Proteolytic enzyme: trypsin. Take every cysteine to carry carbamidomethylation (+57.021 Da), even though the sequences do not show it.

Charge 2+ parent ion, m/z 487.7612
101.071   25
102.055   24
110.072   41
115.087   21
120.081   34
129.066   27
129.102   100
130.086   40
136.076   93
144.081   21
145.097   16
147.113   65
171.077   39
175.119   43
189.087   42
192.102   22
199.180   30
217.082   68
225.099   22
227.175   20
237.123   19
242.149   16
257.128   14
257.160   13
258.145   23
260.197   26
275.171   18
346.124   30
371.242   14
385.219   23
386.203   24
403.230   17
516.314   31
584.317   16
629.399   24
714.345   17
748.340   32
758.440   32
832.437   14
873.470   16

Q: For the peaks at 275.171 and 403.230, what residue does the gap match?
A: The difference is 128.059, which corresponds to glutamine (Q), residue mass 128.059.

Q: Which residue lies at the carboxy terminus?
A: Lysine, K.

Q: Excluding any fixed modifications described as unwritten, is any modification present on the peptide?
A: No reportable modification.

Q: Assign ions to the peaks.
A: [(147.113, "y1 +K"), (275.171, "y2 +Q"), (403.230, "y3 +Q"), (516.314, "y4 +I"), (629.399, "y5 +L"), (758.440, "y6 +E"), (873.470, "y7 +D"), (217.082, "b2 +TD"), (346.124, "b3 +E"), (129.102, "y1-H2O"), (130.086, "y1-NH3"), (257.160, "y2-H2O"), (258.145, "y2-NH3"), (385.219, "y3-H2O"), (386.203, "y3-NH3"), (189.087, "a2"), (101.071, "immonium Q"), (102.055, "immonium E")]

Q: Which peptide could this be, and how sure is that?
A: TDELIQQK (high, 99%)

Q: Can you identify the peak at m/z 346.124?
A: Peak at m/z 346.124, assigned b3: the first 3 residues (TDE), charge 1+.